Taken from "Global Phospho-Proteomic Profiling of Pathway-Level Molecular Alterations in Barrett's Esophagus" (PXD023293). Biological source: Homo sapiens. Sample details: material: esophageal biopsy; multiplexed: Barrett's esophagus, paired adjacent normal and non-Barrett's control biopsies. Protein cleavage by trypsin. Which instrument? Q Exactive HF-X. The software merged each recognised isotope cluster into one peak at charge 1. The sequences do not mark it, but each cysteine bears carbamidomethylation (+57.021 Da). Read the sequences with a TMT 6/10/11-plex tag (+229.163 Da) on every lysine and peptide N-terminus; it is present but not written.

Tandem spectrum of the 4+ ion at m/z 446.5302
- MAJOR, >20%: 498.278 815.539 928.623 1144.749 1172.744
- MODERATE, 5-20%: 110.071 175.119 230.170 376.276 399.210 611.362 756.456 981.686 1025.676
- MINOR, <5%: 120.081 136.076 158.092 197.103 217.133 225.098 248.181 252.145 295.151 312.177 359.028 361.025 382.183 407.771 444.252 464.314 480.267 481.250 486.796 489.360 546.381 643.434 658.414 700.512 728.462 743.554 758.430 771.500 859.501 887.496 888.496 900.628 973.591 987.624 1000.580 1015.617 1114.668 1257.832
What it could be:
1. LKDLPFIVSHR	near certain, 99%
Monoisotopic mass: 1782.0922 Da
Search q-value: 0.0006
Source protein: Tripeptidyl-peptidase 2 (TPP2, P29144)
Ions assigned:
- 815.539: b3
- 928.623: b4
- 1172.744: b6
- 498.278: y4
- 1144.749: a6
- 399.210: y3
- 1025.676: b5
- 230.170: cleaved tag
- 175.119: y1
- 611.362: y5
- 110.071: imm. H
- 225.098: internal SH
- 382.183: y3-NH3
- 295.151: y2-NH3
- 700.512: b2
- 758.430: y6
- 312.177: y2
- 481.250: y4-NH3
- 120.081: imm. F
- 158.092: y1-NH3
- 900.628: a4
- 480.267: y4-H2O
- 197.103: internal SH-CO